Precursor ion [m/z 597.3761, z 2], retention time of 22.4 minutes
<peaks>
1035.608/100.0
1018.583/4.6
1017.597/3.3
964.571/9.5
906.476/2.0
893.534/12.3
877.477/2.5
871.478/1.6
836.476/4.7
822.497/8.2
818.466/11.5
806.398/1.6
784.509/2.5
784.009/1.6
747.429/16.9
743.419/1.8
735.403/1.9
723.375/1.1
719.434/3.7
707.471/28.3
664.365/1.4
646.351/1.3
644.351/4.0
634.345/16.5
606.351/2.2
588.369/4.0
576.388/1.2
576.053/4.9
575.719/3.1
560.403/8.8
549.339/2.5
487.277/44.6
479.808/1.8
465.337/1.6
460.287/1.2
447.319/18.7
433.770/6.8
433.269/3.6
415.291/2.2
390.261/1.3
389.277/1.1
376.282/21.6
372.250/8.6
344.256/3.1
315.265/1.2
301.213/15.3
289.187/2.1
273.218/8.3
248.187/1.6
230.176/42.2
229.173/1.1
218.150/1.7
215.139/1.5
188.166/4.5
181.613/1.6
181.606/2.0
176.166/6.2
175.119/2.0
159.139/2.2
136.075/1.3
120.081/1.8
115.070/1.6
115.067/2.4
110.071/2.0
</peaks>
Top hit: (tmt)-AADFLAK(tmt) [99%]
Elemental formula: C50[13C]8H94N10[15N]2O14
Error: +13.0 ppm
Intensity explained: 48%
Protein's organism: Escherichia coli
Precursor neutral mass: 1192.738 Da
Specificity: one end was not made by the enzyme
Marked peaks: 120.08 is immonium F, 273.22 is a1, 301.21 is b1, 344.26 is a2, 372.25 is b2, 376.28 is y1, 447.32 is y2, 487.28 is b3, 560.40 is y3, 588.37 is p-H2O^2, 606.35 is a4, 634.35 is b4, 707.47 is y4, 719.43 is a5, 747.43 is b5, 818.47 is b6, 822.50 is y5, 893.53 is y6

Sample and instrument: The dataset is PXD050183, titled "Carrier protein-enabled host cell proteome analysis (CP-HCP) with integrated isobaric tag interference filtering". Sampled organism(s): Escherichia coli. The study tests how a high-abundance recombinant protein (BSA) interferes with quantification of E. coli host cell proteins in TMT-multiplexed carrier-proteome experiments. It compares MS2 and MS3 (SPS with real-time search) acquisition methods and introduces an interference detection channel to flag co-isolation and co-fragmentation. The sample: strain: DH5-alpha; material: cell lysate digest; medium: LB broth. Enzymatic digestion was performed using trypsin. Data were collected with HCD fragmentation on Orbitrap Fusion.